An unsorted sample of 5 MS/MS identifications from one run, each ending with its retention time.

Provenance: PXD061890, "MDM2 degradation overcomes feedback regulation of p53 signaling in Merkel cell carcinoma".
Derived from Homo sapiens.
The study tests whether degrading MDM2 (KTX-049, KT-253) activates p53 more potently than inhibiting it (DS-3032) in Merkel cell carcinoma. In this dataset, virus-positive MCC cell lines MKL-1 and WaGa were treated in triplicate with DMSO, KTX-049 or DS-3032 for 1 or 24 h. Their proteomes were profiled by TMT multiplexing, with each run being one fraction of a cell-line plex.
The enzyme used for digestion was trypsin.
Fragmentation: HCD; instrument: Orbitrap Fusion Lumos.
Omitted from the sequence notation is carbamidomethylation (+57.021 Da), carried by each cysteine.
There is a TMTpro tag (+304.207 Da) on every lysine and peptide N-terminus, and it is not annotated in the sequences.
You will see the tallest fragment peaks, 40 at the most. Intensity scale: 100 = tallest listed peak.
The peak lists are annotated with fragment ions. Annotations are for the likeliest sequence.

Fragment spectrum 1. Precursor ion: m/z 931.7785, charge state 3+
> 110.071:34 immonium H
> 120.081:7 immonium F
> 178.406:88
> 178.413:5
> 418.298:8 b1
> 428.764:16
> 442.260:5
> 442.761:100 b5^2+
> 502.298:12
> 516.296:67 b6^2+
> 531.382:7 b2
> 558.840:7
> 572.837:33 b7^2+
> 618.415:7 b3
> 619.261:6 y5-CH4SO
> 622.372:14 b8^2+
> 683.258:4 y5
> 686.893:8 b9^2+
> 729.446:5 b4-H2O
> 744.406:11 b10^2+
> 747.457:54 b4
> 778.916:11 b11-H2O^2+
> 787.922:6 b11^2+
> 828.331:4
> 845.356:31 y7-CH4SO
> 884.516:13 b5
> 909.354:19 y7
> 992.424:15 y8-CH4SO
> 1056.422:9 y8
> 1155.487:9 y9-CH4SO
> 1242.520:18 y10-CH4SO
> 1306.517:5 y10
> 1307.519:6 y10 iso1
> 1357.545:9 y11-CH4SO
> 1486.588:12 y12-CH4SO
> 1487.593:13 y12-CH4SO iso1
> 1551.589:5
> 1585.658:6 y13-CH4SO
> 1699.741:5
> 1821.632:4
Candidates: {"IISEHFLVEDSYFPENM[Oxidation]CSR": "firm, 99%"}
RT: 60.7 min

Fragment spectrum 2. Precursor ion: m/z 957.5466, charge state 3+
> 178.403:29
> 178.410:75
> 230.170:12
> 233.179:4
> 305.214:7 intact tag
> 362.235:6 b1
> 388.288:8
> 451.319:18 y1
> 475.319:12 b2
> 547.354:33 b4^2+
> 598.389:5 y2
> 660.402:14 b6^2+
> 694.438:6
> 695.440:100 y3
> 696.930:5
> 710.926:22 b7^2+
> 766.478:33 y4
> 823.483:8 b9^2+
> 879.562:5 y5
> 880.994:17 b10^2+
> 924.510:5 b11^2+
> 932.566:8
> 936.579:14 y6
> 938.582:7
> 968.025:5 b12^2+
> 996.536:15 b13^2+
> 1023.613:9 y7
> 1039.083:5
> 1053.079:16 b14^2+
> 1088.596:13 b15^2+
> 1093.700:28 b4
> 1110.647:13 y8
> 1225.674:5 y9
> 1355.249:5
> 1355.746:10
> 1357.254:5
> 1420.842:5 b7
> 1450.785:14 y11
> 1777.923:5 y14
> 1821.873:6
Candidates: {"GIWKPETPQDSSGLAPFK": "firm, 99%"}
RT: 57.7 min

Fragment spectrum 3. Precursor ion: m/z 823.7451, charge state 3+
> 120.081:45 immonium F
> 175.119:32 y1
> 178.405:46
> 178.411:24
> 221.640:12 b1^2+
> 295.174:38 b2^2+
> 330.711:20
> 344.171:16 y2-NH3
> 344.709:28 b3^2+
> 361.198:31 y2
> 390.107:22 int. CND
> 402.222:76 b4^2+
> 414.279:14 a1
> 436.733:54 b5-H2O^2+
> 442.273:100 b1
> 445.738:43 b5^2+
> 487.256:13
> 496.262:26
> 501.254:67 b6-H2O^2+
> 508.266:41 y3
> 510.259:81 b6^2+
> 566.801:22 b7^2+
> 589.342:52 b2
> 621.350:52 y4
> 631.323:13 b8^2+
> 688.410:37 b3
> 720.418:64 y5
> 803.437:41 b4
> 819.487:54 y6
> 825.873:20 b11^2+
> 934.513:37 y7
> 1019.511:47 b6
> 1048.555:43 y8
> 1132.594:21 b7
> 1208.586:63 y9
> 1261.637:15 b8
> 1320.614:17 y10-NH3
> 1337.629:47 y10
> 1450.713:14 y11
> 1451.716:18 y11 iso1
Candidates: {"HFVDSELECNDVVLFWR": "firm, 99%"}
RT: 71.6 min

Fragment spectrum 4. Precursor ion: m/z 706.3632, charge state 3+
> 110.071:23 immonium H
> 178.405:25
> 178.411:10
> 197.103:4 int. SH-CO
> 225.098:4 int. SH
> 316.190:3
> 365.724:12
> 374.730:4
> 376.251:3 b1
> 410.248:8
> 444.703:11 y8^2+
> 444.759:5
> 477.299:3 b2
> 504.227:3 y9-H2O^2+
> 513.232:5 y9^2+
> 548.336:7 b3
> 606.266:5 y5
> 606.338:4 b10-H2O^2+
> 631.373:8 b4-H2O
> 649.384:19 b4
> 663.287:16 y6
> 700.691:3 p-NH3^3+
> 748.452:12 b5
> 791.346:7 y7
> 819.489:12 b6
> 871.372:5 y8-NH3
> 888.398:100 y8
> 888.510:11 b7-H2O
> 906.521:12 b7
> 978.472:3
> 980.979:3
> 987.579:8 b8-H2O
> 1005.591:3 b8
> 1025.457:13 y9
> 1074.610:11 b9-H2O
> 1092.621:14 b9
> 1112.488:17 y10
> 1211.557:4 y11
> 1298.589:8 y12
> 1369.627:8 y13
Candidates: {"ATATVASVSHPQGPSSCR": "firm, 99%"}
RT: 8.9 min

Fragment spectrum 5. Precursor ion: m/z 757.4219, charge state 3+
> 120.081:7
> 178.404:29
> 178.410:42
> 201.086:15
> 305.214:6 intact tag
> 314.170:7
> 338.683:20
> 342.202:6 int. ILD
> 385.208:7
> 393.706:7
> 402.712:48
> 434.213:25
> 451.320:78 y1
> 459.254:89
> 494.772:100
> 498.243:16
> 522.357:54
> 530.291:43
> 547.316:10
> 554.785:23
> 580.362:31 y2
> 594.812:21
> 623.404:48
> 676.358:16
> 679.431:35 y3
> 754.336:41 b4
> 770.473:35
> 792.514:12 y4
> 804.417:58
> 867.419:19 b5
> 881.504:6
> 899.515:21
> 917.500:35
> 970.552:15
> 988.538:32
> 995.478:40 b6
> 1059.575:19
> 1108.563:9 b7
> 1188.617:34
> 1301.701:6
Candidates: {"SSCDLQILDAAIVEK": "firm, 99%"}
Probable co-eluting peptide: NQEQLAAELAEFTAK, charge 3, m/z 757.75; its peaks: y2 522.36, b2 547.32, y3 623.40, b3 676.36, y4 770.47, b4 804.42, y5 899.52, b5 917.50, y6 970.55, b6 988.54, b7 1059.58, b8 1188.62, b9 1301.70
RT: 69.9 min